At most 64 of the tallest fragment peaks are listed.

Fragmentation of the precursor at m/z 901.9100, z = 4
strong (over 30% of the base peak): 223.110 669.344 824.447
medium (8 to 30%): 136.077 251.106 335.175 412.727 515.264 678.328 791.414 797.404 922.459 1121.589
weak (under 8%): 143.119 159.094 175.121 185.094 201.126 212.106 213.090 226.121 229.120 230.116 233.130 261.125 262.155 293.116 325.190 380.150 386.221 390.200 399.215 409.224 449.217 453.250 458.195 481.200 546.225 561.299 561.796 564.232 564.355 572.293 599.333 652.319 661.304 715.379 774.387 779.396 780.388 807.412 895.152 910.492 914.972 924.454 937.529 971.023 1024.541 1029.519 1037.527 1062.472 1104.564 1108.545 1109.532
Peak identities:
136.077  immonium Y
175.121  y1
262.155  y2
325.190  PNL internal
335.175  y5(2+)
380.150  SYE internal
390.200  y6-H2O(2+)
409.224  y3
453.250  PNLQ internal
481.200  SYET internal
561.299  y9(2+)
561.796  y9(2+) 13C
572.293  y4
652.319  y5-NH3
669.344  y5
678.328  b5-H2O
779.396  y6-H2O
797.404  y6
910.492  y7
1024.541  y8
1104.564  y9-NH3
1121.589  y9
Hits:
#1 [Acetyl]-ITFYEDRAFQGRSYETTTDC[Carbamidomethyl]PNLQPYFSR (prob. 90%)
Modified residues: acetylation on the N-terminus and carbamidomethylation on C20 | Chemical formula: C160H230N42O52S | Calculated mass: 3603.6365 Da | Share of listed intensity explained: 48% | Protein: Gamma-crystallin C (CRYGC, P07315) | Location: 4-32 | Species: Homo sapiens | Precursor neutral mass: 3603.611 Da | Residues whose order the peaks leave open: I1-C20

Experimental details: Sample source (organism): Homo sapiens. For digestion, trypsin was used. Fragmentation was carried out by HCD.